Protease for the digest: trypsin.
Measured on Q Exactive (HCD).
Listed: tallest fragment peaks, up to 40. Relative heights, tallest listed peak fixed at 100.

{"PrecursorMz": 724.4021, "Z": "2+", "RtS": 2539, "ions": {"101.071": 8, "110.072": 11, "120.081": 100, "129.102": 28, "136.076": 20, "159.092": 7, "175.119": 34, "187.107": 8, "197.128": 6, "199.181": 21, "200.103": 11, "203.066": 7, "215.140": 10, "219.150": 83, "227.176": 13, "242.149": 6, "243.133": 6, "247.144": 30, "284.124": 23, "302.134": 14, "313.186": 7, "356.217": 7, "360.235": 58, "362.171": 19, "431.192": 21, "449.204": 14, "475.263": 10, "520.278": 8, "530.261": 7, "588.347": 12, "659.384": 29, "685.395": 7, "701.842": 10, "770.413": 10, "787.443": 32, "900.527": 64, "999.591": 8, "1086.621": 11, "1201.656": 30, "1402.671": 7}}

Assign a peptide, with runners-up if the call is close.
{"FVDSVLQAIDGKR": "99%"}

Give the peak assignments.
{"175.119": "y1", "360.235": "y3", "475.263": "y4", "588.347": "y5", "659.384": "y6", "787.443": "y7", "900.527": "y8", "999.591": "y9", "1086.621": "y10", "1201.656": "y11", "247.144": "b2", "362.171": "b3", "449.204": "b4", "770.413": "y7-NH3", "431.192": "b4-H2O", "530.261": "b5-H2O", "219.150": "a2", "187.107": "int SV", "200.103": "int QA", "203.066": "int DS", "242.149": "int LQ", "284.124": "int VDS-H2O", "302.134": "int VDS", "313.186": "int LQA", "101.071": "imm. Q", "120.081": "imm. F"}

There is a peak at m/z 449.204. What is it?
m/z 449.204 is labelled b4, which refers to the first 4 residues (FVDS), charge 1+.

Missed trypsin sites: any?
The peptide has 1, after K12.